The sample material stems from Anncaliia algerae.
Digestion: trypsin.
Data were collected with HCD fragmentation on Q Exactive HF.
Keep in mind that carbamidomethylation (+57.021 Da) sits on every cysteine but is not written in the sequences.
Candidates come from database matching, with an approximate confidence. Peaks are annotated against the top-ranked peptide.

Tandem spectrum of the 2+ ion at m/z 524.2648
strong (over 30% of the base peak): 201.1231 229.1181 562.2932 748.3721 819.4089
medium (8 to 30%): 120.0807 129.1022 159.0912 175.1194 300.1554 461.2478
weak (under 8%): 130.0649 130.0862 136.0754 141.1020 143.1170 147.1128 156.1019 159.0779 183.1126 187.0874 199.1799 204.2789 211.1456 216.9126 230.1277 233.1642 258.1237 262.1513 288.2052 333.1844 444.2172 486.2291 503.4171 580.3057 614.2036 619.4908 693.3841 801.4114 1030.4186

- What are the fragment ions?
  175.1194 → y1 +R
262.1513 → y2 +S
333.1844 → y3 +A
461.2478 → y4 +Q
562.2932 → y5 +T
748.3721 → y6 +W
819.4089 → y7 +A
229.1181 → b2 +DI
300.1554 → b3 +A
486.2291 → b4 +W
444.2172 → y4-NH3
201.1231 → a2
159.0779 → int(AS)
230.1277 → int(AW-CO)
258.1237 → int(AW)
159.0912 → immonium W

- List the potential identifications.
  DIAWTQASR
Estimated confidence: 99%
Lower-ranked matches: none close

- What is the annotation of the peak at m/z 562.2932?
  mz=562.2932; ion=y5; description=the last 5 residues (TQASR), charge 1+

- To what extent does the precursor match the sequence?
  Error +0.5 ppm vs. calculated m/z 524.2645.

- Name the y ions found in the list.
  y1, y2, y3, y4, y5, y6 and y7.

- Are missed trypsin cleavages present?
  It has none.